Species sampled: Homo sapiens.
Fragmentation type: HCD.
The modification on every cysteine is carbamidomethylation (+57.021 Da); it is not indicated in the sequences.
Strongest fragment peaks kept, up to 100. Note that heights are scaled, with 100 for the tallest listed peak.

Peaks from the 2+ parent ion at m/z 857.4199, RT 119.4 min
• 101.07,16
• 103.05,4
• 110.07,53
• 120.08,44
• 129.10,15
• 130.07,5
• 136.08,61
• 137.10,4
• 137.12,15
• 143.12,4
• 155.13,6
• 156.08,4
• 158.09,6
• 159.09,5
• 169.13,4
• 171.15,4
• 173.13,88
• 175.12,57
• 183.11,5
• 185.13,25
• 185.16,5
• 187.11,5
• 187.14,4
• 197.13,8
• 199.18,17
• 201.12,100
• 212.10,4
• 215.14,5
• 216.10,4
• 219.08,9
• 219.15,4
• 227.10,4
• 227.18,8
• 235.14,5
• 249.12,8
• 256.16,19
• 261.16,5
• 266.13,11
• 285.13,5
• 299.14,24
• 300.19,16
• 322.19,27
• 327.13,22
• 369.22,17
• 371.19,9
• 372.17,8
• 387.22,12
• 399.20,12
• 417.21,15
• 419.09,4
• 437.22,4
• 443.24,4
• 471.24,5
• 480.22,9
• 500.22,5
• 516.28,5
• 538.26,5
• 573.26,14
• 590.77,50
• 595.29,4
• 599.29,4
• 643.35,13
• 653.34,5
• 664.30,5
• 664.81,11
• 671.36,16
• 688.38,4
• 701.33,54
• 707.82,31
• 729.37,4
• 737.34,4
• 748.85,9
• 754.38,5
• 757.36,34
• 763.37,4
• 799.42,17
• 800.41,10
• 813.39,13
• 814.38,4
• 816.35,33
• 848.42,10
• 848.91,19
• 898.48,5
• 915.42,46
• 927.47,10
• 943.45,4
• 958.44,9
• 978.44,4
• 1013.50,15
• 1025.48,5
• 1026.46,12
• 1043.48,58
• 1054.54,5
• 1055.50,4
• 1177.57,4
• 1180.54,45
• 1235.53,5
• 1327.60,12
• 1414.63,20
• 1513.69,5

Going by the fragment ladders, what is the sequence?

Taking the precursor at m/z 857.4199 with its charge of 2+, we get a neutral mass of 1712.825 Da.

y ions in order from the C-terminus, measured from water plus a proton (19.018):
y1 175.12: +156.10 = R
y3 437.22: +262.10 = tentatively D + F, or M + M, order unknown
y4 538.26: +101.04 = T
y5 701.33: +163.07 = Y
y6 816.35: +115.02 = D
y7 915.42: +99.07 = V
y8 1043.48: +128.06 = Q
y9 1180.54: +137.06 = H
y10 1327.60: +147.06 = F
y11 1414.63: +87.03 = S
y12 1513.69: +99.06 = V
From the final y ion to the full peptide (MH+): 200.14 = a stretch that the mass alone does not identify

b ladder from the N-terminus, baseline proton = 1.007:
b2 201.12: +200.11 = tentatively L/I + S, or T + V, order unknown
b3 300.19: +99.07 = V
b4 387.22: +87.03 = S
b6 671.36: +284.14 = tentatively F + H, or Q + R, order unknown
b7 799.42: +128.06 = Q
b8 898.48: +99.06 = V
b9 1013.50: +115.02 = D

What the steps support is <200.11>VSFHQVDYT<262.10>R; they leave the rest open.

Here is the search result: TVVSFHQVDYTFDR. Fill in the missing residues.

TV weighs 200.116, for the gap of 200.11.
FD weighs 262.095, for the gap of 262.10.
The peptide's calculated mass is 1712.816 Da.

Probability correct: 0.99
Assigned peaks: y1 175.12, y3 437.22, y4 538.26, y5 701.33, y6 816.35, y7 915.42, y8 1043.48, y9 1180.54, y9(2+) 590.77, y10 1327.60, y10(2+) 664.30, y11 1414.63, y11(2+) 707.82, y12 1513.69, y12(2+) 757.36, b2 201.12, b3 300.19, b4 387.22, b6 671.36, b7 799.42, b8 898.48, b9 1013.50, y1-17 158.09, y8-18 1025.48, y8-17 1026.46, y12-17(2+) 748.85, b2-18 183.11, b4-18 369.22, b5-18 516.28, b6-18 653.34, a2 173.13, a6 643.35, p-18(2+) 848.42, p-17(2+) 848.91, internal VS 187.11, internal TF 249.12, internal HQ 266.13, internal FH 285.13, internal SFH 372.17, internal HQVD 480.22, internal SFHQ 500.22, Imm-Q 101.07, Imm-H 110.07, Imm-F 120.08, Imm-Y 136.08